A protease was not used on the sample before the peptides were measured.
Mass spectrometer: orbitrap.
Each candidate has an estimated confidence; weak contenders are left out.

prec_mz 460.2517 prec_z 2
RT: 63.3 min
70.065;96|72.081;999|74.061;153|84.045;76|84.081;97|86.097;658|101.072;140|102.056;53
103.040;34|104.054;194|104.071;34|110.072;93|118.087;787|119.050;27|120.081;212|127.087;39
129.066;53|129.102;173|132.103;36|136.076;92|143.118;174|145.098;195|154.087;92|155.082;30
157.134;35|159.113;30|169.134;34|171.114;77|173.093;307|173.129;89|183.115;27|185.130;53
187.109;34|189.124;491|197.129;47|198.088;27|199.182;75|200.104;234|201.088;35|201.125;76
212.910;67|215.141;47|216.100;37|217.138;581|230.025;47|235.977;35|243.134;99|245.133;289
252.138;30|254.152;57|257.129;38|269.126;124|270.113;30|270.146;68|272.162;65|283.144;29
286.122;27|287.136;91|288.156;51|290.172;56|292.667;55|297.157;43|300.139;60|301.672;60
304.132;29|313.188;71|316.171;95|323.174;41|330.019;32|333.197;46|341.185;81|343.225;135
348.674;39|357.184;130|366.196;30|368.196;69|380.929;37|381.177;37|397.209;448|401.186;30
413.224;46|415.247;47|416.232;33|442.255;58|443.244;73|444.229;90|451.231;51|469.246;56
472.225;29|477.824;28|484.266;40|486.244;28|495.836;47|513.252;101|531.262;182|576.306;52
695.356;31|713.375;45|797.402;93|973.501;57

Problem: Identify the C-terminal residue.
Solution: Valine, written V.

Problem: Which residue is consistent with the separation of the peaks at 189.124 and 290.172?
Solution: The residue mass of threonine (T) is 101.048, which matches the gap of 101.048.

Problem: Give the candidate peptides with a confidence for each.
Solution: MIAQSVTAV, very strong, 99%

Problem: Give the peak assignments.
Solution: y1 118.087; y2 189.124; y3 290.172; b2 245.133; b3 316.171; b4 444.229; b5 531.262; y2-H2O 171.114; y3-H2O 272.162; b5-H2O 513.252; b7-H2O 713.375; a2 217.138; a4 416.232; internal-TA-CO 145.098; internal-TA-H2O 155.082; internal-IA-CO 157.134; internal-SV-CO 159.113; internal-TA 173.093; internal-VT-CO 173.129; internal-VT-H2O 183.115; internal-IA 185.130; internal-SV 187.109; internal-QS-H2O 198.088; internal-AQ 200.104; internal-VT 201.125; internal-QS 216.100; internal-AQS-H2O 269.126; internal-SVT-H2O 270.146; internal-AQS 287.136; internal-SVT 288.156; internal-IAQ 313.188; immonium V 72.081; immonium T 74.061; immonium Q-NH3 84.045; immonium L/I 86.097; immonium Q 101.072; immonium M 104.054

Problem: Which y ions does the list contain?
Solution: y1, y2 and y3.

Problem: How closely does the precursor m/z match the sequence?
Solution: The calculated value is m/z 460.2495, and the resulting error is +4.8 ppm.

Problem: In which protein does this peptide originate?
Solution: ADP/ATP translocase 1 (SLC25A4, P12235), residues 215 to 223.